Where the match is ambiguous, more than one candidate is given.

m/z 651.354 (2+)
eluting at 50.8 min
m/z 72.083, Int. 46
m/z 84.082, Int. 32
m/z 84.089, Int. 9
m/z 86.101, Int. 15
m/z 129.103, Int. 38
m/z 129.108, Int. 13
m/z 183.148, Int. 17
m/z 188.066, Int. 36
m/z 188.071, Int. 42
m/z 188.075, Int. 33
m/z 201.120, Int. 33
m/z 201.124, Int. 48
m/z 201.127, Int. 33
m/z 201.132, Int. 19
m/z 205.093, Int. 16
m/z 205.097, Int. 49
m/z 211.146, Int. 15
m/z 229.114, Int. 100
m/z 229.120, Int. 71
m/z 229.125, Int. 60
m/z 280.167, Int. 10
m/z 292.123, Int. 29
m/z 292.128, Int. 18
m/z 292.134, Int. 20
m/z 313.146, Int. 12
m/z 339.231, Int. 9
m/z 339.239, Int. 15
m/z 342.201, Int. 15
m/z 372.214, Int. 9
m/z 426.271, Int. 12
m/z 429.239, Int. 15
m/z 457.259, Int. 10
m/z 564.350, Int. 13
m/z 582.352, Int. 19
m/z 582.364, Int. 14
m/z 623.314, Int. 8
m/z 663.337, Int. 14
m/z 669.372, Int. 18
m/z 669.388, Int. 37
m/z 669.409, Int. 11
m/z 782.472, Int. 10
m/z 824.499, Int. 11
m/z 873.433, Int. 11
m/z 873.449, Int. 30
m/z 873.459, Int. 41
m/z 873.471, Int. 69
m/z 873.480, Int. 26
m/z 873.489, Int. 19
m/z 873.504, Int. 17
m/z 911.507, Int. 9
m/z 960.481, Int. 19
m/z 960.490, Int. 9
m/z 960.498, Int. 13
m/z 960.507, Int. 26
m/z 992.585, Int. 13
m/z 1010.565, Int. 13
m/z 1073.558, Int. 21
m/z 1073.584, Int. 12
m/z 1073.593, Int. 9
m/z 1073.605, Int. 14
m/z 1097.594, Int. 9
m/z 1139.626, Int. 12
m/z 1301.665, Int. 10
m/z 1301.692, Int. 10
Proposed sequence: VELSPLKGSVSW (0.99)
Mods: none | Monoisotopic mass: 1300.7027 Da | Matched intensity: 27% | Bond coverage: 8 of 11 | Source protein: Histone-lysine N-methyltransferase, H3 lysine-79 specific (DOT1L, Q8TEK3) | Organism: Homo sapiens | Order taken from the database: V1-E2, P5-L6, K7-G8
Ions assigned: 205.097 -> y1, 292.128 -> y2, 663.337 -> y6, 873.480 -> y8, 960.507 -> y9, 1073.593 -> y10, 229.120 -> b2, 342.201 -> b3, 429.239 -> b4, 824.499 -> b8, 911.507 -> b9, 992.585 -> b10-H2O, 201.124 -> a2, 339.239 -> int PLK, 426.271 -> int SPLK, 72.083 -> immonium V

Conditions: Sample source (organism): Homo sapiens. The study asks whether the peptide-editing chaperone tapasin focuses the MHC class I peptide repertoire toward high-affinity ligands. MHC class I peptides were eluted from 721.220 cells engineered to express tapasin and one of three closely related allomorphs: HLA-B*44:02 (tapasin dependent), HLA-B*44:05 (tapasin independent) or HLA-B*44:05 W147A (tapasin dependent). The peptides of each line were fractionated into pools and analysed by mass spectrometry. Sample conditions: strain: LCL 721.220; material: B-lymphoblast cell line; genotype: HLA-B*44:02 with tapasin; extract: MHC class I immunoaffinity purified peptides, acid eluted; fraction: 3. The workflow contained no protease digestion step. Mass spectrometer: TripleTOF 5600.